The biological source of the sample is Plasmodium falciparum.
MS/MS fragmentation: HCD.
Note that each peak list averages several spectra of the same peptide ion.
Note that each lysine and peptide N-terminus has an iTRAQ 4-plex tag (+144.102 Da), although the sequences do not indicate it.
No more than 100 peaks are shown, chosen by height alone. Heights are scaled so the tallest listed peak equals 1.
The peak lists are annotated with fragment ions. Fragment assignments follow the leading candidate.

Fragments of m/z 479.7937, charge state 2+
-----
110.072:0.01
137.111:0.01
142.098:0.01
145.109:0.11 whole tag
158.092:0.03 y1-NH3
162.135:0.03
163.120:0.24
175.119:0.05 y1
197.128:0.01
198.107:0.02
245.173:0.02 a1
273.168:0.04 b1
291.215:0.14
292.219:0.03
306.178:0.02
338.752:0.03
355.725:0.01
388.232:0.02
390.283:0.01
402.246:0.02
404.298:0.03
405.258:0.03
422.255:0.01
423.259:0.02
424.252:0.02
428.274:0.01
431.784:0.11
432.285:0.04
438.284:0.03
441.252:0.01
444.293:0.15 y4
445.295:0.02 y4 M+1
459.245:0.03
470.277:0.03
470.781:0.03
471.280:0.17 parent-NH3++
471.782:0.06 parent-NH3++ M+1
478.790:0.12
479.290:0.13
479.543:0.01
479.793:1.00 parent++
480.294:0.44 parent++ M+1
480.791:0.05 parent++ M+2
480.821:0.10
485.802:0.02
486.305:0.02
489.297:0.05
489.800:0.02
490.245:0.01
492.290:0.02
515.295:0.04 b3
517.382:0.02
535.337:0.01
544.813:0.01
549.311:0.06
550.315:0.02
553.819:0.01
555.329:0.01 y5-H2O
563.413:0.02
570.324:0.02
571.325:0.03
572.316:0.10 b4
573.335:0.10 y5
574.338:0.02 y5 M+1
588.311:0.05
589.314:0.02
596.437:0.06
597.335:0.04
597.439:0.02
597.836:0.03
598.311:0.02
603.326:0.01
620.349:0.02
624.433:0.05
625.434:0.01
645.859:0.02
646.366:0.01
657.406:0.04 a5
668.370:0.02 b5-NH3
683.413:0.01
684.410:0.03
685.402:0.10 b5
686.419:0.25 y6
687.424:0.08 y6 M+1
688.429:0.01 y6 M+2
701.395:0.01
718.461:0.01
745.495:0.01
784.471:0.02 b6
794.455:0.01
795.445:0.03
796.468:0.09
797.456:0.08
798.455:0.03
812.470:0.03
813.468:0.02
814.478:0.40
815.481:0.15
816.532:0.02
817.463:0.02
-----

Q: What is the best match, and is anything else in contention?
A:
- QLEGLVR (secure, 99%)

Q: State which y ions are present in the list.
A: y1, y4, y5 and y6.